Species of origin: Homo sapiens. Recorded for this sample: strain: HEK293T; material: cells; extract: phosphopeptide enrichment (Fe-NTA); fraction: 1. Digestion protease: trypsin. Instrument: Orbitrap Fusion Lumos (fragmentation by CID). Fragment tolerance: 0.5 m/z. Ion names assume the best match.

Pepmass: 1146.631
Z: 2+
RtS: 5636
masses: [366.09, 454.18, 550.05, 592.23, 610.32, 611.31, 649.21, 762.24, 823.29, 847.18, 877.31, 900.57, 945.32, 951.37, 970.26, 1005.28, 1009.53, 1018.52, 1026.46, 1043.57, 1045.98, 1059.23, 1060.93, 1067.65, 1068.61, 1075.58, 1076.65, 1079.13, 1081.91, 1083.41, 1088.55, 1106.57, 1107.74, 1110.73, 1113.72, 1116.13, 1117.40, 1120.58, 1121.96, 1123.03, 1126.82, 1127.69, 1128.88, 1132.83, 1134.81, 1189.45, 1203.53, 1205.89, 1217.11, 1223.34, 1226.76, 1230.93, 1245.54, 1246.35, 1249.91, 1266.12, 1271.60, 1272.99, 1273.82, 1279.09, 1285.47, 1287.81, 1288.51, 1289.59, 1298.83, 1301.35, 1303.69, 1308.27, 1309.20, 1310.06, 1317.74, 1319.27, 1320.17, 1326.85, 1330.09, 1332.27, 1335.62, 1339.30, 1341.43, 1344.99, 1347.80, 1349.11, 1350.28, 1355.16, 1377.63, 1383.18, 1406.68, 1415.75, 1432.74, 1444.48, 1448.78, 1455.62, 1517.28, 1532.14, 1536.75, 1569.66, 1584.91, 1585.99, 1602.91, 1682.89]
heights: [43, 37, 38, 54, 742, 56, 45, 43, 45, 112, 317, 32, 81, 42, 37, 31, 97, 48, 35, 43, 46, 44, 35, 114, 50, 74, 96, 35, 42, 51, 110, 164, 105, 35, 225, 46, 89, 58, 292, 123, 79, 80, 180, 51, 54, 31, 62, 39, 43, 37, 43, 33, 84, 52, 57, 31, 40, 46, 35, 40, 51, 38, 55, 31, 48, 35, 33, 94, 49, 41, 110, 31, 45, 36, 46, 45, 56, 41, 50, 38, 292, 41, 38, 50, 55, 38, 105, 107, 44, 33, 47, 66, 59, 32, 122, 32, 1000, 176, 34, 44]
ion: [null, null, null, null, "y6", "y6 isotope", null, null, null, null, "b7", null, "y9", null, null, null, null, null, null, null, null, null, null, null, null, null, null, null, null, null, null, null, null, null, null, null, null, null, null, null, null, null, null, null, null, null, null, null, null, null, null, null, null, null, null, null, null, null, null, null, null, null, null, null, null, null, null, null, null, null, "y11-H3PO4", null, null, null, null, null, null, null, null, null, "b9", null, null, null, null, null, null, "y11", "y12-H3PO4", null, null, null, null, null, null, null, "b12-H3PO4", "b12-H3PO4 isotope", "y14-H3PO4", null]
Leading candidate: [+229.1629]-AFGSGIDIK[+229.1629]PGT[+79.9663]PPIAGR (fairly confident)
Mods: a TMT 6/10/11-plex tag on the N-terminus, a TMT 6/10/11-plex tag on K9 and phosphorylation on T12
Calculated mass: 2291.2445 Da
Bonds covered: 3 of 17
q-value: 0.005
Observed mass: 2291.247 Da